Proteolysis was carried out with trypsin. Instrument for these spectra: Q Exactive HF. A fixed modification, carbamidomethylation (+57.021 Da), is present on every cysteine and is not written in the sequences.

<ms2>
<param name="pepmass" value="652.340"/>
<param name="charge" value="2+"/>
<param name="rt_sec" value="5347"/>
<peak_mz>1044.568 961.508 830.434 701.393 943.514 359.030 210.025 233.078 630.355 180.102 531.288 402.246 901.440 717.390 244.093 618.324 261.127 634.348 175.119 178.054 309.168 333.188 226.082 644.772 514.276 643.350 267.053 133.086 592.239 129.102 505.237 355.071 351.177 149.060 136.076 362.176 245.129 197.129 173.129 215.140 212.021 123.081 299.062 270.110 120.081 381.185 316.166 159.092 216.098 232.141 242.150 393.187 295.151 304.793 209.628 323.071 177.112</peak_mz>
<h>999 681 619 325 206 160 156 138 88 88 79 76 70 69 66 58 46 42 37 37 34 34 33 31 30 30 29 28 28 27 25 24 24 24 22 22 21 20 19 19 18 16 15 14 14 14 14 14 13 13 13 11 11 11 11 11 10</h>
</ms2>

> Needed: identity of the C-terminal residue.
Arginine (R).

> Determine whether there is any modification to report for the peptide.
No modification to report.

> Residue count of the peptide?
Peptide length = 12 residues.

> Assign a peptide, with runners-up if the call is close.
ENVPFVLGDTGR
How sure: highly likely

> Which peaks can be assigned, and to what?
175.119 y1, 232.141 y2, 333.188 y3, 505.237 y5, 618.324 y6, 717.390 y7, 961.508 y9, 244.093 b2, 226.082 b2-H2O, 216.098 a2, 120.081 Imm-F

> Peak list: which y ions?
y1, y2, y3, y5, y6, y7 and y9.

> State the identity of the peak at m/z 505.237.
That's y5 at m/z 505.237, in other words the last 5 residues (GDTGR), charge 1+.

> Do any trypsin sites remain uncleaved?
No site was missed.